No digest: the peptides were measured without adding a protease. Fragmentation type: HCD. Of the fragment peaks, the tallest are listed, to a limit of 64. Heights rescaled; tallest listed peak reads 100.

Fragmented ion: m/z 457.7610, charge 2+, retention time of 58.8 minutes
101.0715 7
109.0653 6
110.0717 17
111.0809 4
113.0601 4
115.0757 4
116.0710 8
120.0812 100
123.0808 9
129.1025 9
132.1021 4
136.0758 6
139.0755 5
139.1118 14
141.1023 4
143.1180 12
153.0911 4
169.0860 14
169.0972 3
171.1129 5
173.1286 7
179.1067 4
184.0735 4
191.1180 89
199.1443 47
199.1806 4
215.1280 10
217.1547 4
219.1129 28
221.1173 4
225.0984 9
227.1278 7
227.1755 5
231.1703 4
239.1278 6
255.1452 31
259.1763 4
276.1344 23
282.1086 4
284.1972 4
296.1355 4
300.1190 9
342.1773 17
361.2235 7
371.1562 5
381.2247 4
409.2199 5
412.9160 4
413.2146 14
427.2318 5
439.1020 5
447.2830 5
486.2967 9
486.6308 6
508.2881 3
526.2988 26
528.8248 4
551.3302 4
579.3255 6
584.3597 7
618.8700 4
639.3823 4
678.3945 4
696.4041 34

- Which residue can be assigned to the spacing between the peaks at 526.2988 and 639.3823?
  The residue mass of leucine or isoleucine (L/I) is 113.0841, which matches the gap of 113.0835.

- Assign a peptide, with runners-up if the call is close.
  AFGILASHV [99%]

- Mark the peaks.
  255.1452 is y2 | 342.1773 is y3 | 413.2146 is y4 | 526.2988 is y5 | 639.3823 is y6 | 696.4041 is y7 | 219.1129 is b2 | 276.1344 is b3 | 508.2881 is y5-H2O | 678.3945 is y7-H2O | 191.1180 is a2 | 143.1180 is int GI-CO | 171.1129 is int GI | 199.1806 is int IL-CO | 225.0984 is int SH | 227.1755 is int IL | 284.1972 is int GIL | 296.1355 is int ASH | 409.2199 is int LASH | 110.0717 is Imm-H | 120.0812 is Imm-F